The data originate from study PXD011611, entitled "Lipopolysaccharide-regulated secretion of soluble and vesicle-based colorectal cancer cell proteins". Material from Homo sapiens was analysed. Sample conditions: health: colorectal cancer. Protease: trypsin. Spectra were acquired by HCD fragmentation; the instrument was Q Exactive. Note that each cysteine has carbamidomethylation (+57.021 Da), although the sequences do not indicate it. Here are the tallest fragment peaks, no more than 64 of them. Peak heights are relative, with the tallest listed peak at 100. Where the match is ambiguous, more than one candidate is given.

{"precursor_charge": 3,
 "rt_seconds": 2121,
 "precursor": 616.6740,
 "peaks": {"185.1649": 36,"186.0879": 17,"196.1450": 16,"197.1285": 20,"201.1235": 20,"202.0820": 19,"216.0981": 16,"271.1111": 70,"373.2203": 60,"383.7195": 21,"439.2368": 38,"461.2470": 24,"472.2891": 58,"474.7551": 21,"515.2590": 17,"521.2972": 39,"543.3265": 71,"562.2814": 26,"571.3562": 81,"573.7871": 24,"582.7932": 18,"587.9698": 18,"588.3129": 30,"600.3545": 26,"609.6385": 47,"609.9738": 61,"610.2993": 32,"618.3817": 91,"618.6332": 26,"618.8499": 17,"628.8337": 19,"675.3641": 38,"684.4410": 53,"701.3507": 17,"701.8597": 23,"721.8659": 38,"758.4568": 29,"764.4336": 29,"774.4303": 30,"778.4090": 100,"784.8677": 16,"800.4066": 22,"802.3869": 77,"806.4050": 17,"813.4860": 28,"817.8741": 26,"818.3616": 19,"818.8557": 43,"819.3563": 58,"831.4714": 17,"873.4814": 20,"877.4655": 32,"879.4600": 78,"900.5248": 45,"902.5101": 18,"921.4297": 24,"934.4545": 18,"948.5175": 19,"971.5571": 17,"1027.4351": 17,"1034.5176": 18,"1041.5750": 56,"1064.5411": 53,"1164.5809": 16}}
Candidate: APARPAAGGQASELVVPTR [0.90]
Molecular formula: C79H134N26O25
Theoretical neutral mass: 1847.0013 Da
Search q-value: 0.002
Observed mass: 1847.000 Da
Residues the ladder does not order: A1-Q10, P17-R19
Ion assignments:
int AGG: 186.0879
y3: 373.2203
b10++: 439.2368
y4: 472.2891
b11++: 474.7551
y5: 571.3562
b13-H2O++: 573.7871
b13++: 582.7932
b8-NH3: 675.3641
y6: 684.4410
y7: 813.4860
b10: 877.4655
y8: 900.5248
y9: 971.5571
b13: 1164.5809